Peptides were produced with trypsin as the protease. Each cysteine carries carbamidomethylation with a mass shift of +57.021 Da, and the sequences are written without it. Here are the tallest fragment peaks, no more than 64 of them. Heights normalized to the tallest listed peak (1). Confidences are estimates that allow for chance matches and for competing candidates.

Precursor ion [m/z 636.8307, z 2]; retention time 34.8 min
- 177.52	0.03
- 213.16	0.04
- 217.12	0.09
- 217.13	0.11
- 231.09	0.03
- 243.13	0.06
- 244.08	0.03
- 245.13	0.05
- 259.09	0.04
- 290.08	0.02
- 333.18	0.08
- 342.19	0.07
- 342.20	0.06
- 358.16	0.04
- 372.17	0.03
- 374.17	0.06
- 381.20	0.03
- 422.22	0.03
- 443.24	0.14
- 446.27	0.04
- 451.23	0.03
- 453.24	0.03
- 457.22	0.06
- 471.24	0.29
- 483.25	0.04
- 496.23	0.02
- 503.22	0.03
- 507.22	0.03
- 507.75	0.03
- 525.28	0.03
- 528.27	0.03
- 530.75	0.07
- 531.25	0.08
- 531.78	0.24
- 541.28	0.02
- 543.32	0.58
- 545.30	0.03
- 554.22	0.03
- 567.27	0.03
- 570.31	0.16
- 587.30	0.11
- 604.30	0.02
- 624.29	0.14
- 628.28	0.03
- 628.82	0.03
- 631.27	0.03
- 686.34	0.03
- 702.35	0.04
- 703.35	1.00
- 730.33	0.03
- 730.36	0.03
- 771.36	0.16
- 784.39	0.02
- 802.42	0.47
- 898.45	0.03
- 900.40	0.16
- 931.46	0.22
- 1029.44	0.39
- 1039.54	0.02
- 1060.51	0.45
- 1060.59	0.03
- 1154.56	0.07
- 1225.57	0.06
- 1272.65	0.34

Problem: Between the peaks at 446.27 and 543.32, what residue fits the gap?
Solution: Spacing 97.05 -> proline (P), residue mass 97.05.

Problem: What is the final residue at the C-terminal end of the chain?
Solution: Residue: arginine (R).

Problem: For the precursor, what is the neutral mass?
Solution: The neutral mass is 1271.647 Da, from (m/z − 1.00728) × 2.

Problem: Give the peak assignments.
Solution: b(2) 213.16, internal EE 259.09, y(3) 333.18, b(3) 342.20, internal EEV 358.16, y(4) 446.27, b(4)-H2O 453.24, y(8)-H2O++ 457.22, b(4) 471.24, y(9)++ 530.75, y(5) 543.32, b(5) 570.31, y(10)++ 587.30, y(6)-NH3 686.34, a(6) 702.35, y(6) 703.35, b(6) 730.33, y(7) 802.42, y(8) 931.46, y(9) 1060.51, p 1272.65

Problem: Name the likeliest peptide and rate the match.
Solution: VLEEVCPLSAR 0.99

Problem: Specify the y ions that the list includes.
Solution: y3, y4, y5, y6, y7, y8, y9 and y10.

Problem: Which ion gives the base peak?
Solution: Ion: y(6). m/z: 703.35. Corresponds to the last 6 residues (CPLSAR), charge 1+.

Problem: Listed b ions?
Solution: b2, b3, b4, b5 and b6.

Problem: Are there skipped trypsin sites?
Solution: No site was missed.